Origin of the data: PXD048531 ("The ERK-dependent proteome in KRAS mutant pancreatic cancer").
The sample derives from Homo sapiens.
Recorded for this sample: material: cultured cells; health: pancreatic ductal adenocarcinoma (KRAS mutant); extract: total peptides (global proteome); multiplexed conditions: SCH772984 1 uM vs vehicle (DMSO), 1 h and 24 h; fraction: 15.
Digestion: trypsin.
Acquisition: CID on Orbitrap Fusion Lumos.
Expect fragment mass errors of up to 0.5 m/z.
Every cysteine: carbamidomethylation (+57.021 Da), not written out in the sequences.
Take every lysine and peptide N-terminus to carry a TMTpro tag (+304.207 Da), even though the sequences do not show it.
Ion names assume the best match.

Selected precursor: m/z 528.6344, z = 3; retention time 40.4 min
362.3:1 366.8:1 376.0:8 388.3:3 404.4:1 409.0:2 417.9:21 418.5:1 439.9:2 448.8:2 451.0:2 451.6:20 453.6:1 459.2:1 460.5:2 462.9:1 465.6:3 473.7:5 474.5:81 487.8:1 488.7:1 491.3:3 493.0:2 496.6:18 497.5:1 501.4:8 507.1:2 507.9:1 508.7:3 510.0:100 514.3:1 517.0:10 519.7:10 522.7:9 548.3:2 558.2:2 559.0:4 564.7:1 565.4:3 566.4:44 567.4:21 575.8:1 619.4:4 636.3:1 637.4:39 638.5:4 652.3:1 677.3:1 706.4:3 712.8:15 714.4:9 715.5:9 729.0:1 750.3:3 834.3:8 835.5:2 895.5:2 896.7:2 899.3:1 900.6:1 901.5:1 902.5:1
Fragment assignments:
- 566.4: y_2 +DK
- 637.4: y_3 +A
- 750.3: y_4 +L
- 376.0: y_4^2
- 439.9: y_5^2 +Q
- 496.6: y_6^2 +N
- 491.3: b_2 +AD
- 706.4: b_4 +TN
- 834.3: b_5 +Q
- 417.9: b_5^2
- 474.5: b_6^2 +L
- 510.0: b_7^2 +A
- 548.3: y_2-18
- 619.4: y_3-18
- 522.7: precursor-18^3
- 638.5: y_3 iso1
- 835.5: b_5 iso1
Call: ADTNQLADK (99%)
Chemical formula: C55[13C]14H116N14[15N]4O23
Taxon: Homo sapiens